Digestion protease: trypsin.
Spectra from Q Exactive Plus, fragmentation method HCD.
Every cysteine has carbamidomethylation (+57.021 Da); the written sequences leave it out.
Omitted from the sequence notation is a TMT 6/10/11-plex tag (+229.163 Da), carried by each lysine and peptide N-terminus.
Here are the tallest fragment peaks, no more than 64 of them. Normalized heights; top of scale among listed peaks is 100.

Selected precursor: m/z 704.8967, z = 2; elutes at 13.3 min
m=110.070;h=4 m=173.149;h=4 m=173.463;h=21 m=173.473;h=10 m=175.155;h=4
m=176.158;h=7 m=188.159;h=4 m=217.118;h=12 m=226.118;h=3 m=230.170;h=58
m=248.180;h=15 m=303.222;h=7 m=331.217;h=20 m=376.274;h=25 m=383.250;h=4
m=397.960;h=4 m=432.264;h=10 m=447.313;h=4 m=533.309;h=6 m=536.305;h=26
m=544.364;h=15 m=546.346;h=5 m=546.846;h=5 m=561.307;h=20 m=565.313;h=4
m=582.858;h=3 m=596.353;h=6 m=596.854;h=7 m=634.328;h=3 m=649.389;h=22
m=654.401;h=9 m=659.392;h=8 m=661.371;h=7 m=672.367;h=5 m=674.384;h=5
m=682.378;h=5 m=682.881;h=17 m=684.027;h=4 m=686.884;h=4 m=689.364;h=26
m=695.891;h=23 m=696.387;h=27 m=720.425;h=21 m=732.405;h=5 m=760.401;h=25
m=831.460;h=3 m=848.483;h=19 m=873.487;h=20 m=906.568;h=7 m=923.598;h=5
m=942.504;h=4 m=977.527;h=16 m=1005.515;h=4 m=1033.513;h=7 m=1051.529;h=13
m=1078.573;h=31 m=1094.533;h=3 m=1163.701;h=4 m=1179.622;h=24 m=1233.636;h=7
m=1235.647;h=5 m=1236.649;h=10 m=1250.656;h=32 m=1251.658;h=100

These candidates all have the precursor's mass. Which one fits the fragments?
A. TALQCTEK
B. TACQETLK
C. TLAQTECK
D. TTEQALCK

(D)
b and y ions with a match: 4 for A, 4 for B, 6 for C and 14 for D.

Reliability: 99%
Ion assignments: 230.170 is cleaved tag | 303.222 is a1 | 331.217 is b1 | 376.274 is y1 | 432.264 is b2 | 533.309 is a3 | 536.305 is y2 | 561.307 is b3 | 649.389 is y3 | 661.371 is a4 | 689.364 is b4 | 695.891 is prec-H2O++ | 696.387 is prec-NH3++ | 720.425 is y4 | 732.405 is a5 | 760.401 is b5 | 831.460 is y5-NH3 | 848.483 is y5 | 873.487 is b6 | 977.527 is y6 | 1005.515 is a7 | 1033.513 is b7 | 1078.573 is y7